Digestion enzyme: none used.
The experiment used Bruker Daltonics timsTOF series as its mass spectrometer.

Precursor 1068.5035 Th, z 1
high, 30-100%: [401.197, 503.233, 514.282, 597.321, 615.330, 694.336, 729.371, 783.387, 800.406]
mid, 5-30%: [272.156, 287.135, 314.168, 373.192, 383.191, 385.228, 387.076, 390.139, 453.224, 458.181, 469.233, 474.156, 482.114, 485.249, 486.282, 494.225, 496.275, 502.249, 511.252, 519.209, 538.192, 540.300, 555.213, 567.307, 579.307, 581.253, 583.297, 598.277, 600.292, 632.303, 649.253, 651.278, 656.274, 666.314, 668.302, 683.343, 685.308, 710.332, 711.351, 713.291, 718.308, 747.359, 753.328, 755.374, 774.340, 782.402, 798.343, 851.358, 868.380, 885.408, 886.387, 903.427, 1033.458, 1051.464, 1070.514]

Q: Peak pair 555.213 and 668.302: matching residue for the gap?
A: The spacing of 113.089 matches leucine or isoleucine (L/I), whose residue mass is 113.084.

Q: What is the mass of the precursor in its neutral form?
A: By the relation M = (m/z − 1.00728) × 1, M is 1067.496 Da.

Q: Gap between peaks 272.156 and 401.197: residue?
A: Gap 129.041: glutamate (E), residue mass 129.043.

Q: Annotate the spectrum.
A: b8 at 800.406 | b6 at 615.330 | b4 at 401.197 | b7 at 729.371 | b8-17 at 783.387 | b5 at 514.282 | b6-18 at 597.321 | b7-18 at 711.351 | y6 at 668.302 | y5-17 at 538.192 | y5 at 555.213 | b5-18 at 496.275 | b9-17 at 886.387 | y8 at 868.380 | a5 at 486.282 | b8-18 at 782.402 | precursor-17 at 1051.464 | y8-17 at 851.358 | int(TNA) at 287.135 | int(AEI) at 314.168 | y6-17 at 651.278 | int(TNAC) at 390.139 | b9-18 at 885.408 | b3 at 272.156

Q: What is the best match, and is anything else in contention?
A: TVAEITNACF (almost certain, 99%)

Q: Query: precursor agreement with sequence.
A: From the calculated m/z, 1068.5030, an error of +0.4 ppm follows.

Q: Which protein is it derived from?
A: Tubulin alpha-1C chain (TUBA1C, Q9BQE3), residues 287 to 296.

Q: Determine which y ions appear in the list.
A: y5, y6 and y8.